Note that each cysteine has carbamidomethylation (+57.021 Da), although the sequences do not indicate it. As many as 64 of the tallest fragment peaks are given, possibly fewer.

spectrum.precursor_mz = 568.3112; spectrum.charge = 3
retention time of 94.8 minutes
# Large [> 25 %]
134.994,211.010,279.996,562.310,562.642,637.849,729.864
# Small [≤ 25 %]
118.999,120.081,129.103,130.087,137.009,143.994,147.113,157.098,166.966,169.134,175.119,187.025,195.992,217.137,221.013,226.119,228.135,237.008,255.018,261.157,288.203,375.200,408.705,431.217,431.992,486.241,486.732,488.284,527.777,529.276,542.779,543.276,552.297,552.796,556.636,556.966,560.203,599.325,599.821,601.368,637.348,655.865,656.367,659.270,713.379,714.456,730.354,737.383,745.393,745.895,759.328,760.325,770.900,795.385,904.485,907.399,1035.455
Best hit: QDKREGFQLLLNNK, 0.99
PTMs: none
Calculated monoisotopic mass: 1701.9162 Da
Bonds covered: 7 of 13
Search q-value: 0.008
Protein: Regulator of microtubule dynamics protein 3 (Rmdn3, Q3UJU9)
Taxon: Mus musculus
Neutral mass: 1701.912 Da
Fragment assignments:
120.081	imm F
129.103	y1-H2O+
130.087	y1-NH3+
147.113	y1+
261.157	y2+
375.200	y3+
431.217	b7++
486.241	b8-H2O++
486.732	b8-NH3++
488.284	y4+
529.276	internal DKRE
542.779	b9-H2O++
543.276	b9-NH3++
562.310	precursor-H2O+++
562.642	precursor-NH3+++
599.325	b10-H2O++
599.821	b10-NH3++
601.368	y5+
655.865	b11-H2O++
656.367	b11-H2O++ isotope
713.379	b12-NH3++
714.456	y6+

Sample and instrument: Taxon: Mus musculus. The proteins underwent trypsin digestion. Note that the data were acquired on Q Exactive with HCD fragmentation.